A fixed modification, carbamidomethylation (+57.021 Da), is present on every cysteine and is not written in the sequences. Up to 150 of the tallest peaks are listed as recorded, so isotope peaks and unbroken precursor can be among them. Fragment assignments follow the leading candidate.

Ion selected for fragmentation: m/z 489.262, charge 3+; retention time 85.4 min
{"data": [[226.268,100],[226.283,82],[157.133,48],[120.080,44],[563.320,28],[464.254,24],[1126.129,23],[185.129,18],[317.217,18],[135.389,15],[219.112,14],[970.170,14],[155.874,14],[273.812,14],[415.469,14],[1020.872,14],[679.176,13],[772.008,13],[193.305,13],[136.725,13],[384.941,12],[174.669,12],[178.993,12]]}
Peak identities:
120.080  F immonium
157.133  a2
185.129  b2
317.217  y3
464.254  y4
563.320  y5
Peptide matches:
* IAFLDGNTAVM[Oxidation]LGK 90%
Modifications: oxidation on M11
Chemical formula: C65H108N16O20S
Cleavages seen: 4 of 13
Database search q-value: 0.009

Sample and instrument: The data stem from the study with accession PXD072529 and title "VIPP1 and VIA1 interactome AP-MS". Species in the dataset: Synechocystis sp. PCC 6803 and Chlamydomonas reinhardtii. Experimental condition: extract: co-immunoprecipitation eluate, in-gel trypsin digest. Peptides were generated by digestion with trypsin. Fragmentation used: HCD.